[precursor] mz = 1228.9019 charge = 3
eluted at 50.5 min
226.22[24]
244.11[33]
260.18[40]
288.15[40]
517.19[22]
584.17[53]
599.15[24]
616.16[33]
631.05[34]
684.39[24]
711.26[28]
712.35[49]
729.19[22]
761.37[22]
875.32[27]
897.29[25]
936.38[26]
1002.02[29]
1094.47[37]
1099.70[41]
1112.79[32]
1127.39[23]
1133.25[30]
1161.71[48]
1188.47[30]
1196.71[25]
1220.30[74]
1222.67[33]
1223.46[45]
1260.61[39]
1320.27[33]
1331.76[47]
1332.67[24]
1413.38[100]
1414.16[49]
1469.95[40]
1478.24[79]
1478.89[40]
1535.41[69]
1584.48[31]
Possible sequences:
  TWTQVLMGQSDDKADVDMDTDAPQVSHKPGGEPK picked at isotope +1 | 60%
  TWTQVLMGQ(+0.98)SDDKADVDMDTDAPQVSHKPGGEPK | 25%
A deamidated peptide is hard to tell from a heavier isotope of the unmodified one.
Protein match: Cytoplasmic dynein 1 heavy chain 1 (dync1h1.L, A0A1L8F9X9)
Protein positions: 920-953
Measured neutral mass: 3683.684 Da (M+1 peak)
Peaks accounted for for the leading candidate: {"1478.24": "y28^2", "584.17": "y6", "712.35": "y7", "1161.71": "y22^2", "1331.76": "y13", "288.15": "b2", "260.18": "a2", "1260.61": "y12", "631.05": "y12^2 or y18-H2O^3", "244.11": "y2", "1222.67": "parent-H2O^3", "1320.27": "y25^2", "616.16": "b5", "1584.48": "y30^2", "1133.25": "y32^3", "711.26": "b6-H2O", "936.38": "y9", "897.29": "y17^2", "599.15": "b5-NH3", "1332.67": "y13 M+1", "226.22": "y2-H2O", "517.19": "b4", "729.19": "b6"}

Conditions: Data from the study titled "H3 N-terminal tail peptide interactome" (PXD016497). The sample comes from Xenopus laevis. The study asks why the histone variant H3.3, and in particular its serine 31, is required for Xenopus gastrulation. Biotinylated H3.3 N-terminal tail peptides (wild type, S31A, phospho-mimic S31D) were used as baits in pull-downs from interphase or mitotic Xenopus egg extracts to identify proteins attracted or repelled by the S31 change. Conditions of this sample: material: egg extract; extract: biotinylated H3.3 N-terminal tail peptide pull-down, streptavidin beads. Proteins were subjected to digestion with trypsin. Run on Orbitrap Fusion, fragmented with HCD. Expect fragment mass errors of up to 0.5 m/z.